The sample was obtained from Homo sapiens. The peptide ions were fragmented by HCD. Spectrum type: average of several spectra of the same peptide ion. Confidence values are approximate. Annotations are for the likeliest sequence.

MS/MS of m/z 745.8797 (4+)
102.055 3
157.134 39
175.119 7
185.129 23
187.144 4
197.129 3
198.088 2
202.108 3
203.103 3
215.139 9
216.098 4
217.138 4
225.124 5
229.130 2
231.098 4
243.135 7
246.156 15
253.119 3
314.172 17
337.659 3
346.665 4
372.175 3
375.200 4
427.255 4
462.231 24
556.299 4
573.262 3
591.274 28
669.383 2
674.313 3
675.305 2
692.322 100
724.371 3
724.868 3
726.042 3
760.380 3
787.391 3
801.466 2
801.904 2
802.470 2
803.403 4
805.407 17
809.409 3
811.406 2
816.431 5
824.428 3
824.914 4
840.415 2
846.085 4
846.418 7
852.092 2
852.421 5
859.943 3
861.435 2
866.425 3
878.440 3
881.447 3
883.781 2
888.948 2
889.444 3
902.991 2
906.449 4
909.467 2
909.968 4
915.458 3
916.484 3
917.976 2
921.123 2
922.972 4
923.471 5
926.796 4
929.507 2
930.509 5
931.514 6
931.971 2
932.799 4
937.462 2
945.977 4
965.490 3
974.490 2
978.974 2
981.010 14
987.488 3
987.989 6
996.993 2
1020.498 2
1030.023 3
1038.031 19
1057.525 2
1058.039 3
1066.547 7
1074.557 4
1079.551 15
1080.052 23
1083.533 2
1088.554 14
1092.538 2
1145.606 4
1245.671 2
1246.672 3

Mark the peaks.
175.119 y1, 246.156 y2, 375.200 y3, 462.231 y4, 591.274 y5, 692.322 y6, 346.665 y6^2, 805.407 y7, 906.449 y8, 1020.498 y9, 1092.538 y19^2, 852.092 y22^3, 932.799 y24^3, 185.129 b2, 314.172 b3, 427.255 b4, 556.299 b5, 669.383 b6, 816.431 b14^2, 859.943 b15^2, 916.484 b16^2, 981.010 b17^2, 1038.031 b18^2, 1088.554 b19^2, 726.042 b19^3, 229.130 y2-NH3, 573.262 y5-H2O, 674.313 y6-H2O, 337.659 y6-H2O^2, 787.391 y7-H2O, 915.458 y16-H2O^2, 1083.533 y19-H2O^2, 1079.551 b19-H2O^2, 1080.052 b19-NH3^2, 157.134 a2, 187.144 int(TL-CO), 197.129 int(TL-H2O), 198.088 int(NT-H2O), 203.103 int(TE-CO), 215.139 int(TL), 216.098 int(NT), 225.124 int(LE-H2O), 231.098 int(TE), 243.135 int(LE), 372.175 int(EIE), 102.055 Imm-E, 675.305 y6-H2O isotope, 852.421 y22^3 isotope

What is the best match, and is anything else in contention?
ALEIELQAQHNLRDSLENTLTESEAR 0.99

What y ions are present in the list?
y1, y2, y3, y4, y5, y6, y7, y8, y9, y19, y22 and y24.

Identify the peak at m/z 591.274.
The peak at m/z 591.274 belongs to y5, i.e. the last 5 residues (ESEAR), charge 1+.